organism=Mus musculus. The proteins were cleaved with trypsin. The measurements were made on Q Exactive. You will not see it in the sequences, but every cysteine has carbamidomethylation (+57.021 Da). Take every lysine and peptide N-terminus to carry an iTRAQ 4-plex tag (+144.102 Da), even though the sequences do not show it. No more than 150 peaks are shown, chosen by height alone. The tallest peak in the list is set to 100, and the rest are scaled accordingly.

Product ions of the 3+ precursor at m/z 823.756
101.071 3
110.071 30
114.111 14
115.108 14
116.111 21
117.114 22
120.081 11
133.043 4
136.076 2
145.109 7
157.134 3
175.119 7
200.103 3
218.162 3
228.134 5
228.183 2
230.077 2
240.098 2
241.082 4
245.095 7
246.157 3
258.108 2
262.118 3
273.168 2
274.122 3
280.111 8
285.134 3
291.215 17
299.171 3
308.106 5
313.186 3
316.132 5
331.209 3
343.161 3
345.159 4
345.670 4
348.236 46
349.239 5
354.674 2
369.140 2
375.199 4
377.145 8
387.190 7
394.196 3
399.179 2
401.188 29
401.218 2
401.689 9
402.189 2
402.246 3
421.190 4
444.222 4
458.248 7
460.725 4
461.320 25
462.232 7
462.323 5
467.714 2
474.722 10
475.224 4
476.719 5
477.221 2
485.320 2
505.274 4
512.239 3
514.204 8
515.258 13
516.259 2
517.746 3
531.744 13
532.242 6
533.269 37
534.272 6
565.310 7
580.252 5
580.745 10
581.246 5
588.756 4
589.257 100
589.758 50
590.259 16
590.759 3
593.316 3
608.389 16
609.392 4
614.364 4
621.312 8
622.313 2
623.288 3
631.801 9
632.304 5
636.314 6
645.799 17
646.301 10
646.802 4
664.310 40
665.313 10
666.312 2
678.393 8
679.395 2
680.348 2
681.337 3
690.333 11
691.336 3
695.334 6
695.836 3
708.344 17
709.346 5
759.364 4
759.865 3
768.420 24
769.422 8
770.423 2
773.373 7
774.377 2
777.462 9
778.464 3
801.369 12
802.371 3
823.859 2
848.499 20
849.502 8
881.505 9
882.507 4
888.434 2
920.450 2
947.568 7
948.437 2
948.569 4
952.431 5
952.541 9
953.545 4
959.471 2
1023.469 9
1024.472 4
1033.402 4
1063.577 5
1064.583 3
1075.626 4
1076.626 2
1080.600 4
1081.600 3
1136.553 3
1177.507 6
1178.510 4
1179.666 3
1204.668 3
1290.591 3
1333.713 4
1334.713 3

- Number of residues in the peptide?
  19 amino acid residues.

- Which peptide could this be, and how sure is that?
  TESAMHFNDLVQAICFLGK, probability 99%

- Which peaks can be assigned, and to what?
  Q immonium at 101.07; H immonium at 110.07; tag reporter at 114.11; tag reporter at 115.11; tag reporter at 116.11; tag reporter at 117.11; F immonium at 120.08; C(cam) immonium at 133.04; tag ion at 145.11; internal QA at 200.10; a(1) at 218.16; internal VQ at 228.13; internal ND at 230.08; b(1) at 246.16; internal FN at 262.12; internal IC at 274.12; internal CF-CO at 280.11; internal HF at 285.13; y(1) at 291.22; internal VQA at 299.17; internal CF at 308.11; internal QAI at 313.19; y(2)-NH3 at 331.21; internal NDL at 343.16; internal AIC at 345.16; y(2) at 348.24; y(2)+i at 349.24; b(2) at 375.20; internal FND at 377.15; internal HFN at 399.18; b(6)(2+) at 401.19; b(6)(2+)+i at 401.69; b(6)(2+)+2i at 402.19; internal ICF at 421.19; b(3)-H2O at 444.22; y(3) at 461.32; b(3) at 462.23; y(3)+i at 462.32; b(7)(2+) at 474.72; b(7)(2+)+i at 475.22; a(4) at 505.27; internal HFND at 514.20; b(4)-H2O at 515.26; b(4)-H2O+i at 516.26; b(8)(2+) at 531.74; b(8)(2+)+i at 532.24; b(4) at 533.27; internal ICFL at 534.27; b(9)-H2O(2+) at 580.25; b(9)-NH3(2+) at 580.75; b(9)-NH3(2+)+i at 581.25; b(9)(2+) at 589.26; b(9)(2+)+i at 589.76; b(9)(2+)+2i at 590.26; b(9)(2+)+3i at 590.76; y(4) at 608.39; y(4)+i at 609.39; a(5) at 636.31; b(10)(2+) at 645.80; b(10)(2+)+i at 646.30; b(10)(2+)+2i at 646.80; b(5) at 664.31; b(5)+i at 665.31; b(5)+2i at 666.31; b(11)(2+) at 695.33; b(11)(2+)+i at 695.84; b(12)(2+) at 759.36; b(12)(2+)+i at 759.87; y(5) at 768.42; y(5)+i at 769.42; y(5)+2i at 770.42; a(6) at 773.37; a(6)+i at 774.38; b(6) at 801.37; b(6)+i at 802.37; y(6) at 881.51; y(6)+i at 882.51; b(7) at 948.44; y(7) at 952.54; y(7)+i at 953.55; y(8)-NH3 at 1063.58; y(8)-NH3+i at 1064.58; y(8) at 1080.60; y(8)+i at 1081.60; b(9) at 1177.51; b(9)+i at 1178.51; y(9) at 1179.67; b(10) at 1290.59

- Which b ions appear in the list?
  b1, b2, b3, b4, b5, b6, b7, b8, b9, b10, b11 and b12.

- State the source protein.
  Inactive serine protease 54 (Prss54, Q7M756), residues 125 to 143.